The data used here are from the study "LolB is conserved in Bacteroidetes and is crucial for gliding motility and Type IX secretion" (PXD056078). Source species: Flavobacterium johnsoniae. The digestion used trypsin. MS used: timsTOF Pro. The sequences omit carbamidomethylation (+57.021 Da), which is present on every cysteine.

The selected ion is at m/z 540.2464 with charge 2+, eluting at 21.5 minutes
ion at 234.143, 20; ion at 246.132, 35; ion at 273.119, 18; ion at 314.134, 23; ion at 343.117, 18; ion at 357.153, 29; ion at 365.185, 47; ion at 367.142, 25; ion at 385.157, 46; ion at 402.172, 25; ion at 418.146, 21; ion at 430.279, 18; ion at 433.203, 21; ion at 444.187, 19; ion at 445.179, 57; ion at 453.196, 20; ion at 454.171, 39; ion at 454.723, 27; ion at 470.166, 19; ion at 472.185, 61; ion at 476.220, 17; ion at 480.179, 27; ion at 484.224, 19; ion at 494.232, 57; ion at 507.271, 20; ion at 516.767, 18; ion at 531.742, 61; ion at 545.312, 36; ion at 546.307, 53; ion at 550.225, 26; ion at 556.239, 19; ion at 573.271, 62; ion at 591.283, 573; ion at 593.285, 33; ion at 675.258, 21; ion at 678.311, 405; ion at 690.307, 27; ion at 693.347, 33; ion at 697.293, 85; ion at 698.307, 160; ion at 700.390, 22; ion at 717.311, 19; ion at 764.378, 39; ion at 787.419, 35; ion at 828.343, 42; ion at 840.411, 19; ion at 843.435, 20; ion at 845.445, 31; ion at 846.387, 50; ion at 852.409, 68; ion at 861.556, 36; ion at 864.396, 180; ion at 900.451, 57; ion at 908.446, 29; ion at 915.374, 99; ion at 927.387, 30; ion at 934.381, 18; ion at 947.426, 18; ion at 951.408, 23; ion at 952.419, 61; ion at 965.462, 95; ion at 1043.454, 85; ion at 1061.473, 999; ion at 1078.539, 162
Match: QSWSPEMSK - high
Modified residues: none
Explained intensity: 41%
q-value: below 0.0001
Taxon: Flavobacterium johnsoniae
Marked peaks: 234.143 y(2)+, 314.134 int. SPE, 365.185 y(3)+, 385.157 b(3)-NH3+, 402.172 b(3)+, 472.185 b(4)-NH3+, 476.220 y(8)++, 494.232 y(4)+, 531.742 parent-NH3++, 573.271 y(5)-H2O+, 591.283 y(5)+, 678.311 y(6)+, 697.293 b(6)-H2O+, 828.343 b(7)-H2O+, 846.387 y(7)-H2O+, 864.396 y(7)+, 915.374 b(8)-H2O+, 934.381 y(8)-NH3+, 951.408 y(8)+